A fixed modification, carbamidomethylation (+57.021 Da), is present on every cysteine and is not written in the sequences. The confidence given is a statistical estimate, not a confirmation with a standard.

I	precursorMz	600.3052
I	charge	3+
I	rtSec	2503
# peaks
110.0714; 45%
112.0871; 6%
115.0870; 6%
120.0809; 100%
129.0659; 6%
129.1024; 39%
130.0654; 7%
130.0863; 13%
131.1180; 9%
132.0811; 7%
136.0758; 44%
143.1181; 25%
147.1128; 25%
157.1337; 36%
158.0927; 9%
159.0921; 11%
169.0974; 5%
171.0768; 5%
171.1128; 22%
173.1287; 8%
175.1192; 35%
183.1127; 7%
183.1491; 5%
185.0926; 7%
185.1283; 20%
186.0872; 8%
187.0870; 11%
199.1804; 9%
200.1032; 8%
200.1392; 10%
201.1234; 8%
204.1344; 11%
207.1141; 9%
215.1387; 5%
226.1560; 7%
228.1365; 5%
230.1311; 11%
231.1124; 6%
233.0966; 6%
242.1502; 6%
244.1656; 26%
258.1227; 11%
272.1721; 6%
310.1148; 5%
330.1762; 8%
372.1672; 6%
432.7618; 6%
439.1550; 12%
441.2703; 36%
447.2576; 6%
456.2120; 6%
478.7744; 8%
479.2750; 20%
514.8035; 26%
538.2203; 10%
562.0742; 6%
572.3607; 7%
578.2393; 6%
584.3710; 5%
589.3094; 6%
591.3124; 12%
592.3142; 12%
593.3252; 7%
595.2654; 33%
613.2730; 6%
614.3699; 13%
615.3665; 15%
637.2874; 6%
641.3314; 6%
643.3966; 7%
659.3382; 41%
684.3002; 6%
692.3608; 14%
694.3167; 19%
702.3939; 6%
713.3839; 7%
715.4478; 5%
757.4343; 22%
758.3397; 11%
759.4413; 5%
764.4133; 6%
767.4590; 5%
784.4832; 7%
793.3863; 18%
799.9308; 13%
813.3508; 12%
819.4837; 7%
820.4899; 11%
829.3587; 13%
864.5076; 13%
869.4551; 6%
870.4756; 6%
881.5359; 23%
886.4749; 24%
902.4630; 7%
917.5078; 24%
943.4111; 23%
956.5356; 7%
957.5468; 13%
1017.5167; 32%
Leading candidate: DGHEVVGVFTVPDKDGK, probability 99%
PTMs: none; Chemical formula: C79H123N21O27; Error: +2.2 ppm; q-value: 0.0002; Protein: 10-formyltetrahydrofolate dehydrogenase (ALDH1L1, G1T8P1); Residues: 27-43; Organism: Oryctolagus cuniculus
Annotation: 147.11 is y1 | 204.13 is y2 | 447.26 is y4 | 659.34 is y6 | 330.18 is y6²⁺ | 310.11 is b3 | 439.16 is b4 | 538.22 is b5 | 637.29 is b6 | 694.32 is b7 | 793.39 is b8 | 129.10 is y1-H2O | 130.09 is y1-NH3 | 641.33 is y6-H2O | 456.21 is internal PDKD | 110.07 is immonium H | 120.08 is immonium F

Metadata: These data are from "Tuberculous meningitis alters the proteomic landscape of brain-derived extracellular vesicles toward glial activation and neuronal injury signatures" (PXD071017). The sample derives from Oryctolagus cuniculus. Sample details: material: brain-derived extracellular vesicles. Protease used: trypsin. Data were collected on Orbitrap Exploris 240.